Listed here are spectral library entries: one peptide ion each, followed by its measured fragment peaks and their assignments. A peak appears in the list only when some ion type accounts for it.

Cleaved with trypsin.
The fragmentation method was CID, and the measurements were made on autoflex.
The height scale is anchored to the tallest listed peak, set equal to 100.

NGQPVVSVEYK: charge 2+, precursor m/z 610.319
282.119	2	b3-H2O
283.106	7	b3-NH3
300.132	14	b3
383.229	1	int(PVVS)
439.215	5	y3
496.253	2	b5
538.286	4	y4
625.322	11	y5
724.387	12	y6
823.456	9	y7
902.497	2	y8-H2O
920.507	100	y8
1030.553	7	y9-H2O
1031.534	3	y9-NH3
1048.555	2	y9
Estimated probability: 99%

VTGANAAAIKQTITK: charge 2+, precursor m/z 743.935
201.122	1	b2
230.152	1	a3
240.131	2	b3-H2O
443.227	2	b5
462.289	1	y4
497.239	2	b6-NH3
572.335	2	y5-H2O
585.294	4	b7
656.337	2	b8
685.891	3	y14-NH3++
718.445	4	y6
769.424	1	b9
831.533	3	y7
832.531	3	y7 isotope
973.597	5	y9
1027.594	1	y10-NH3
1158.684	10	y11
1212.695	1	y12-NH3
1286.740	6	y13
1387.810	7	y14
1486.861	100	precursor
Estimated probability: 99%